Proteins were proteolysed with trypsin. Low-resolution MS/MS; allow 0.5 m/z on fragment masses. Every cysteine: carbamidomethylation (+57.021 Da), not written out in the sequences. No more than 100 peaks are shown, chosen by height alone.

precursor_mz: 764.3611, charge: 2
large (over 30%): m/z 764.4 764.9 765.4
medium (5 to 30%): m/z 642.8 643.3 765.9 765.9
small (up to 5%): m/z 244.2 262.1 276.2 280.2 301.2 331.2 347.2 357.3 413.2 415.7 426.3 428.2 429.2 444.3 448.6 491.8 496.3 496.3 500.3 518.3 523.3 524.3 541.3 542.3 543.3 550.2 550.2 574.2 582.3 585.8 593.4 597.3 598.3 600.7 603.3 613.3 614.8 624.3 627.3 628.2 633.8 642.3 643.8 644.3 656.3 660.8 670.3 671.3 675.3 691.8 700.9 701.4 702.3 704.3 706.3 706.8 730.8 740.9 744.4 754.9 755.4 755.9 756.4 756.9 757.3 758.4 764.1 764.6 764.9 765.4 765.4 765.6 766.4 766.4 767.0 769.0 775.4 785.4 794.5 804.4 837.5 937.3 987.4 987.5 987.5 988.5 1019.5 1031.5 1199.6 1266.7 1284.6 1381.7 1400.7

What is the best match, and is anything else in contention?
KDPSISDSTSYAEK
Confidence: 0.99

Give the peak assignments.
  244.2 b2
  276.2 y2
  347.2 y3
  428.2 b4
  523.3 b5-H2O
  524.3 b5-NH3
  541.3 b5
  597.3 y5
  642.8 y12++
  785.4 y7
  987.5 y9
  988.5 y9 M+1
  1266.7 y12-H2O
  1284.6 y12

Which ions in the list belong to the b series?
b2, b4 and b5.

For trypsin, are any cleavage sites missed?
1, after K1.

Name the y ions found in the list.
y2, y3, y5, y7, y9 and y12.